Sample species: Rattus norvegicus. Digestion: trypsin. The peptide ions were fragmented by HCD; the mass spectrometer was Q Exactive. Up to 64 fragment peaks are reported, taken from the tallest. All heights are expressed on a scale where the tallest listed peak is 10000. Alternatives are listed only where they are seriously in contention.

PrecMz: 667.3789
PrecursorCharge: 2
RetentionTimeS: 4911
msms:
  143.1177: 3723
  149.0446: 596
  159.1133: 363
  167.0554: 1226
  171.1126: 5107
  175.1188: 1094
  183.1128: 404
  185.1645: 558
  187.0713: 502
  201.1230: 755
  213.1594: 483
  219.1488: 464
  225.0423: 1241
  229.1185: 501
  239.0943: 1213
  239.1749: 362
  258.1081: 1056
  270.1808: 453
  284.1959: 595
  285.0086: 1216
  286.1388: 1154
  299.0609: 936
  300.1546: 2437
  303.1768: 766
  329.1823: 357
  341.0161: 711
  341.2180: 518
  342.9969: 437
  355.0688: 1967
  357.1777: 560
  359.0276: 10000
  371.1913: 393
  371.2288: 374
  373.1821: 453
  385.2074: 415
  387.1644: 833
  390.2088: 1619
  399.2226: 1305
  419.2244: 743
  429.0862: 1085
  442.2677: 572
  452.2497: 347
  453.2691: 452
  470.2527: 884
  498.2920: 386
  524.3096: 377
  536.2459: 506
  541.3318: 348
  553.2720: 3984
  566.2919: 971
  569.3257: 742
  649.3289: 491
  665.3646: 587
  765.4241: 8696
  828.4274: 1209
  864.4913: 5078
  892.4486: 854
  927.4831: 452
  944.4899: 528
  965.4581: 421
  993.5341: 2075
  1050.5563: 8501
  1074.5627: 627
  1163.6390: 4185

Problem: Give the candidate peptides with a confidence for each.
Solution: AVLGEVVLYSGAR (confidence 99%)

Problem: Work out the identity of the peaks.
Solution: 143.1177: a2; 171.1126: b2; 175.1188: y1; 185.1645: int VL-CO; 187.0713: int GE; 201.1230: int EV-CO; 213.1594: int VL; 229.1185: int EV; 270.1808: int VLG; 284.1959: b3; 286.1388: int GEV; 300.1546: int LGE; 303.1768: y3; 341.2180: b4; 373.1821: y4-NH3; 385.2074: int GEVV; 390.2088: y4; 399.2226: int VLGE; 452.2497: b5-H2O; 536.2459: y5-NH3; 541.3318: a6; 553.2720: y5; 569.3257: b6; 649.3289: y6-NH3; 765.4241: y7; 864.4913: y8; 993.5341: y9; 1050.5563: y10; 1163.6390: y11

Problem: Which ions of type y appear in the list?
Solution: y1, y3, y4, y5, y7, y8, y9, y10 and y11.

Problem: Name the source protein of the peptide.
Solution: Valine--tRNA ligase (Vars1, Q04462), residues 202 to 214; the same sequence is also encoded elsewhere (other genes: 1).